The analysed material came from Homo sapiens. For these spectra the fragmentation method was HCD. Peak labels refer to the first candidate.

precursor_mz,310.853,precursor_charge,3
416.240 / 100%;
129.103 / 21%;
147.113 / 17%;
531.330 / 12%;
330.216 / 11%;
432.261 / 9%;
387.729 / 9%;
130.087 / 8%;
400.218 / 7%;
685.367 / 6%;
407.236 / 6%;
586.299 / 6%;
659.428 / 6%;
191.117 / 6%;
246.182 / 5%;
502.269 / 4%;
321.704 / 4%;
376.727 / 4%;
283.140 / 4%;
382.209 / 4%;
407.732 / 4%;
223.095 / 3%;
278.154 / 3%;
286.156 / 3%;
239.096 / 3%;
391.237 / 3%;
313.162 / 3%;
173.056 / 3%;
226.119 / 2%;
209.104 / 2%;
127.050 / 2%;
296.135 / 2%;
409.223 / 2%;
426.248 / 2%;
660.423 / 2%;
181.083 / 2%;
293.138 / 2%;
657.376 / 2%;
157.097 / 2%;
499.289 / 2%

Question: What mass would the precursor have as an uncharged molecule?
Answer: 929.537 Da; that is (m/z − 1.00728) times 3.

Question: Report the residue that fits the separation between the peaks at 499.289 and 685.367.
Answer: The gap amounts to 186.078; the matching residue is tryptophan (W) at residue mass 186.079.

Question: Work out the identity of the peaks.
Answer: {"129.103": "a2+", "130.087": "y1-NH3+", "147.113": "y1+", "157.097": "b2+", "173.056": "internal-GD", "246.182": "y2+", "286.156": "internal-VW", "321.704": "y5-NH3++", "330.216": "y5++", "382.209": "b4-H2O+", "387.729": "y6++", "400.218": "b4+", "407.236": "y7-H2O++", "416.240": "y7++", "432.261": "y3+", "499.289": "b5+", "531.330": "y4+", "657.376": "a6+", "659.428": "y5+", "685.367": "b6+"}

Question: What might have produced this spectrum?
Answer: VGDKVWVK 99%

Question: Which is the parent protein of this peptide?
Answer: Zinc finger CCHC domain-containing protein 17 (ZCCHC17, Q9NP64), residues 63 to 70.

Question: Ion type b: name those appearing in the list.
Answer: b2, b4, b5 and b6.

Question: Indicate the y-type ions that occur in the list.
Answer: y1, y2, y3, y4, y5, y6 and y7.

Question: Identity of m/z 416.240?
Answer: m/z 416.240 corresponds to y7++, i.e. the last 7 residues (GDKVWVK), charge 2+.